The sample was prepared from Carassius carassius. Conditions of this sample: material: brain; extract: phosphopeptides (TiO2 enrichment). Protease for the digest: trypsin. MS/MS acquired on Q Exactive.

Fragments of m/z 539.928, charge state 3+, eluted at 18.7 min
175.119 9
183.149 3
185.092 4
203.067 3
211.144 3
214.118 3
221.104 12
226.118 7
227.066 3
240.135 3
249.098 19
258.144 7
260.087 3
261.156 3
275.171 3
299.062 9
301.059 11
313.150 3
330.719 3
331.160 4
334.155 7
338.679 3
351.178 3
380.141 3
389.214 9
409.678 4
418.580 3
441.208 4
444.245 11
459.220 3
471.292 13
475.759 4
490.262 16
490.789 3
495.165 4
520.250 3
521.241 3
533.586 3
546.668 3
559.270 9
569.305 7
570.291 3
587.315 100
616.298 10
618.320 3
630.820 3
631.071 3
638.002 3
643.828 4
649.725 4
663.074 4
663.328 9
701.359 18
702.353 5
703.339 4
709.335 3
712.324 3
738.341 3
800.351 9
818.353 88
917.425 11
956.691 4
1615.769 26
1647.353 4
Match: SDKIDSGDVNPTNQK 99%
PTMs: none
Formula: C65H108N20O28
Calculated mass: 1616.7642 Da
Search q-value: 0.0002
Neutral mass: 1616.762 Da
Matched peaks: 203.067: b2, 214.118: int. VN, 258.144: y2-NH3, 260.087: int. DSG, 275.171: y2, 313.150: b3-H2O, 331.160: b3, 351.178: y6²⁺, 389.214: y3, 409.678: b8²⁺, 441.208: int. PTNQ, 444.245: b4, 459.220: b9²⁺, 490.262: y4, 559.270: b5, 569.305: y5-H2O, 570.291: y5-NH3, 587.315: y5, 701.359: y6, 703.339: b7, 800.351: b8-H2O, 818.353: b8, 917.425: b9